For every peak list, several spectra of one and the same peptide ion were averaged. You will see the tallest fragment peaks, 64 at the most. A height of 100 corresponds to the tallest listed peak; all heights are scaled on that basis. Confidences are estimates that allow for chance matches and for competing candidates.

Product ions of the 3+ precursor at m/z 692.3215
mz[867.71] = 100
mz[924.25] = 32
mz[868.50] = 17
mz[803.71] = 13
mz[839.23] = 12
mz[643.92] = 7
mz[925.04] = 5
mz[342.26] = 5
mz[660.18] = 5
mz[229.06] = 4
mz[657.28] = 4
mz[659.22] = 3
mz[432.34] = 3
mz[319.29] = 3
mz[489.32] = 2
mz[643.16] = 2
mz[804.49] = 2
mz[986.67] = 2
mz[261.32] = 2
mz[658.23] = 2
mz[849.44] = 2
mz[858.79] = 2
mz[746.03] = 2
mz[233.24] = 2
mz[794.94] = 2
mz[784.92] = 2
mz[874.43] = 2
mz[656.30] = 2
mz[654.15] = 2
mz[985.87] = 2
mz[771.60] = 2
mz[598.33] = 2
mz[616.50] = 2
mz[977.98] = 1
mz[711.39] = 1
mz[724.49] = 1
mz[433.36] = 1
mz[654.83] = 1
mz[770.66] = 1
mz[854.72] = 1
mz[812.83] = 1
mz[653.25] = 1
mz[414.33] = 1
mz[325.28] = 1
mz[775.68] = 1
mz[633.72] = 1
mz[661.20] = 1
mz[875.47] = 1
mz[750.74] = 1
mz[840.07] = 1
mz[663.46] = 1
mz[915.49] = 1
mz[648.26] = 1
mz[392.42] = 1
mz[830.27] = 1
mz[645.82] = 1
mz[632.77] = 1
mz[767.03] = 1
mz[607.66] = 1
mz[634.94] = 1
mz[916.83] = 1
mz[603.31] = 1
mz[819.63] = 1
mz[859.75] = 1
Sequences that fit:
#1 NNIGADDIEQMYLNAHEK [0.90]
Mods: none
Elemental formula: C87H135N25O32S
Calculated monoisotopic mass: 2073.9426 Da
Explained intensity: 58%
Bond coverage: 4 of 17
Residues the ladder does not order: D6-K18
Annotated peaks: 867.71 (y15^2); 924.25 (y16^2); 803.71 (y13^2); 839.23 (y14^2); 342.26 (b3); 229.06 (b2)

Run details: The sample was sourced from Plasmodium falciparum. Fragment ions were generated by CID. Low-resolution MS/MS; allow 0.5 m/z on fragment masses.